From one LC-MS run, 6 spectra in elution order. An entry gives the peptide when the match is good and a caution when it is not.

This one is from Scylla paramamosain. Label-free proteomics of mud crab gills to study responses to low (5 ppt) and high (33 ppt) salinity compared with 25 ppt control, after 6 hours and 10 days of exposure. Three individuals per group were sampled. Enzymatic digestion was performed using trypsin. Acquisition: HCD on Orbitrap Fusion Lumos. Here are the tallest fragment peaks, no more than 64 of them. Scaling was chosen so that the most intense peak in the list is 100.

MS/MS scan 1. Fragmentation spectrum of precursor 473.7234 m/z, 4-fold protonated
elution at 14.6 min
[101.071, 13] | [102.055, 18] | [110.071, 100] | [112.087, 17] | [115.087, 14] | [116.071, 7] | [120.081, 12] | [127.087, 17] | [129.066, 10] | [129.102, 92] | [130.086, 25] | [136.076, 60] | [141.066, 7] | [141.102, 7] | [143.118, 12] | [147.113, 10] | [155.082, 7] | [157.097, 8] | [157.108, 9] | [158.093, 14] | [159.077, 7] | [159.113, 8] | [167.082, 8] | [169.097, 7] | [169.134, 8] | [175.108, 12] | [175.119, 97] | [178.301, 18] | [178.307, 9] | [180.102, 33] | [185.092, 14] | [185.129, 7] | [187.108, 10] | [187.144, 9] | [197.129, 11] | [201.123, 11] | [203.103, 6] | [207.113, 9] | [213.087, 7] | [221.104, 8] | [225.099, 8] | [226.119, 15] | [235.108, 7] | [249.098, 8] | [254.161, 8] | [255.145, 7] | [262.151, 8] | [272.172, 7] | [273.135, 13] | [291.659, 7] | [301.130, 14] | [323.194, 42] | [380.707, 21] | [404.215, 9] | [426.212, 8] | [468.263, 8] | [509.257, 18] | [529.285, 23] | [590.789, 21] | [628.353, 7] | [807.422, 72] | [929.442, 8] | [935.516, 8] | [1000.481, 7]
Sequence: LM[Oxidation]EGQHYAADDVSQRR
How sure: 90%
Formula: C77H122N26O28S
Taxon: Scylla paramamosain
Peak annotations: 101.071 [immonium Q]; 102.055 [immonium E]; 110.071 [immonium H]; 112.087 [immonium R-NH3]; 136.076 [immonium Y]; 157.108 [y1-H2O]; 158.093 [y1-NH3]; 175.119 [y1]; 197.129 [b2-CH4SO]; 323.194 [y5++]; 380.707 [y6++]; 509.257 [y9++]; 529.285 [y4-NH3]; 590.789 [y10++]; 628.353 [y5-NH3]; 929.442 [y8-NH3]; 1000.481 [y9-NH3]

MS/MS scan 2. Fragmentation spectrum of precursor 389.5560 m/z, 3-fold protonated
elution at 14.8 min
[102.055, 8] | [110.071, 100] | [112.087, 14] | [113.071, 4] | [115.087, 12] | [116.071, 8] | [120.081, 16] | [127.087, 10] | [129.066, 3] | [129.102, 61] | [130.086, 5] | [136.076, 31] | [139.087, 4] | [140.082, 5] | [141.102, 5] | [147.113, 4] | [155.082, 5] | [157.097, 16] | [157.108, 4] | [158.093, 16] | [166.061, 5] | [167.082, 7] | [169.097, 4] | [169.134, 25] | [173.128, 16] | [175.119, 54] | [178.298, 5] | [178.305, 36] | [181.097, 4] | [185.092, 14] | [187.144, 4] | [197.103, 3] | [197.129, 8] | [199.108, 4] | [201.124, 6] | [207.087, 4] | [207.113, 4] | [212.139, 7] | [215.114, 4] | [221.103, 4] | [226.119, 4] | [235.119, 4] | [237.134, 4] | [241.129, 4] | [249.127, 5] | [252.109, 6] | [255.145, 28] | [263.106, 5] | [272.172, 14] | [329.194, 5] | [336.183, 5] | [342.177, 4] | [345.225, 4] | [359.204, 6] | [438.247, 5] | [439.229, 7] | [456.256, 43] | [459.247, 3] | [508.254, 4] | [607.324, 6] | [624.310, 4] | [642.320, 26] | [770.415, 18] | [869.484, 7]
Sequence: ISPVKGEPSPR
How sure: 99%
Formula: C51H87N15O16
Taxon: Scylla paramamosain
Peak annotations: 102.055 [immonium E]; 112.087 [immonium R-NH3]; 157.108 [y1-H2O]; 158.093 [y1-NH3]; 173.128 [a2]; 175.119 [y1]; 201.124 [b2]; 255.145 [y2-NH3]; 272.172 [y2]; 342.177 [y3-NH3]; 359.204 [y3]; 438.247 [y4-H2O]; 439.229 [y4-NH3]; 456.256 [y4]; 624.310 [y6-H2O]; 642.320 [y6]; 770.415 [y7]; 869.484 [y8]

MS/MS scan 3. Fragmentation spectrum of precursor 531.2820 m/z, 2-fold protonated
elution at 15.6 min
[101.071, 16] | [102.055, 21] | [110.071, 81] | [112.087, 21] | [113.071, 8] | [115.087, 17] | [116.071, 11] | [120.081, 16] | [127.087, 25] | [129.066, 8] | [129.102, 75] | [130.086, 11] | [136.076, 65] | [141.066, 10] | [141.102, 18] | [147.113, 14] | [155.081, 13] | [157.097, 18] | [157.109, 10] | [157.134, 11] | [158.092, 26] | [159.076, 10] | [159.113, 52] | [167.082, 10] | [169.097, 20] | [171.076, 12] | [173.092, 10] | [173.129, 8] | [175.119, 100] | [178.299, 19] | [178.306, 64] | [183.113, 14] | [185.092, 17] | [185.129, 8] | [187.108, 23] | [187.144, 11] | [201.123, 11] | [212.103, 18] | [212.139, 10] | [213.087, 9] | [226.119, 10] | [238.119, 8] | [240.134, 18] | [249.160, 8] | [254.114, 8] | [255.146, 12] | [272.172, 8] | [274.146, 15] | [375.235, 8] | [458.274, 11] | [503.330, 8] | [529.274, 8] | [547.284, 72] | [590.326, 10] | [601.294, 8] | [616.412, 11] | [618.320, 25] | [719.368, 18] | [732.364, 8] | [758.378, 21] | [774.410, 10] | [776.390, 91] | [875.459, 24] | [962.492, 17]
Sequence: no peptide assigned

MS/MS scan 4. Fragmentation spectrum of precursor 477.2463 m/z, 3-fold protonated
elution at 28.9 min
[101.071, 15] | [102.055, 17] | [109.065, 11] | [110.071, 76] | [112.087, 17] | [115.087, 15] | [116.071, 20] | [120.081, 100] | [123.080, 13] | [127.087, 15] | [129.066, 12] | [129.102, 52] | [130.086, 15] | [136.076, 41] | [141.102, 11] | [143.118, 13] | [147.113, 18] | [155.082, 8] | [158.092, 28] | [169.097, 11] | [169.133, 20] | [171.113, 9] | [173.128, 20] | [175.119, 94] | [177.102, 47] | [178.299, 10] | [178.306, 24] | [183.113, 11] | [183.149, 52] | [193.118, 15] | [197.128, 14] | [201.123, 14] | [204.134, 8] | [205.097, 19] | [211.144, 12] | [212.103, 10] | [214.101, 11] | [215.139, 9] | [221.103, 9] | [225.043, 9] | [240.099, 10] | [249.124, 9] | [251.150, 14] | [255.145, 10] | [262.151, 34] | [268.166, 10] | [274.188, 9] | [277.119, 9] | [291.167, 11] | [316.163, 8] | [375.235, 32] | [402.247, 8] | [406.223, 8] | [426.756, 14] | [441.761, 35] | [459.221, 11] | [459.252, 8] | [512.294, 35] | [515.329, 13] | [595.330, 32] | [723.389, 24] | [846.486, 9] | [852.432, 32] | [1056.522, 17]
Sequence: VPLGFEQM[Oxidation]HLSR
How sure: 60%
Peak annotations: 101.071 [immonium Q]; 102.055 [immonium E]; 110.071 [immonium H]; 112.087 [immonium R-NH3]; 120.081 [immonium F]; 158.092 [y1-NH3]; 169.133 [a2]; 175.119 [y1]; 197.128 [b2]; 262.151 [y2]; 268.166 [internal PLG]; 375.235 [y3]; 512.294 [y4]; 595.330 [y5-CH4SO]; 723.389 [y6-CH4SO]; 852.432 [y7-CH4SO]; 1056.522 [y9-CH4SO]

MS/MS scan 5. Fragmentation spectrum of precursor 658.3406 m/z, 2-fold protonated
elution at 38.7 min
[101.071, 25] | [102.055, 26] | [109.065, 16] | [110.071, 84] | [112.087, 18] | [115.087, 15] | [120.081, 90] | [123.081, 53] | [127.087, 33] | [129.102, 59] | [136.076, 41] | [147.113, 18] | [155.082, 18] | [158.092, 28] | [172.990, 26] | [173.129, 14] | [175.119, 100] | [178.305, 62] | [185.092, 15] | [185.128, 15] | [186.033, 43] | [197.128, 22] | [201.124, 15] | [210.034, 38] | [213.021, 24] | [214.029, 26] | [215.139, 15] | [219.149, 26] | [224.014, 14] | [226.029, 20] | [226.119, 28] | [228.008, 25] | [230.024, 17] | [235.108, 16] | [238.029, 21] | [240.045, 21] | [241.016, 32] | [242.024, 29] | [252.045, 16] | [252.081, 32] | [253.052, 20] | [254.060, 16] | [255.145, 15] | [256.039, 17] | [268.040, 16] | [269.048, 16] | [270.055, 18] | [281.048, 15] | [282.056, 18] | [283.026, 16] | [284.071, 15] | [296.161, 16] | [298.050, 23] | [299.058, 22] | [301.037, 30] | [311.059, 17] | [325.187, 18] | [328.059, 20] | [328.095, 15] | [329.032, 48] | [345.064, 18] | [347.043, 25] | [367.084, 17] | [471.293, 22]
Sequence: not identified

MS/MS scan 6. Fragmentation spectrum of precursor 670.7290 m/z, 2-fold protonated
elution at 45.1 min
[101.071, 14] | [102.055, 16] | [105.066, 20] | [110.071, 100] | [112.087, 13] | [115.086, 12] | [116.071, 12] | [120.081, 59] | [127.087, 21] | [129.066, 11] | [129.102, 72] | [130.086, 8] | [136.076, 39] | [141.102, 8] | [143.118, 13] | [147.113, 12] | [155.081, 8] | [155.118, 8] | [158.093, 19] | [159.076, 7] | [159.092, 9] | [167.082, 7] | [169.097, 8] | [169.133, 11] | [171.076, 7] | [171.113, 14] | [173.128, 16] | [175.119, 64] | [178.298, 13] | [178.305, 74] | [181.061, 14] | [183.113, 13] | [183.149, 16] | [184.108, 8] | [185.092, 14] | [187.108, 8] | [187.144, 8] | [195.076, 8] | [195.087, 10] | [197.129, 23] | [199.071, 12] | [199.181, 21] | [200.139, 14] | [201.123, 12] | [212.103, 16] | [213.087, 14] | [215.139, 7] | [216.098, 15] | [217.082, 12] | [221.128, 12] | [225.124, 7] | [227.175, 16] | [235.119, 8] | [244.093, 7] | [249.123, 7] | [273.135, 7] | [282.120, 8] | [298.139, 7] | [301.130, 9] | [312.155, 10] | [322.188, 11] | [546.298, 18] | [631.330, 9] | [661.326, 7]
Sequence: no reliable match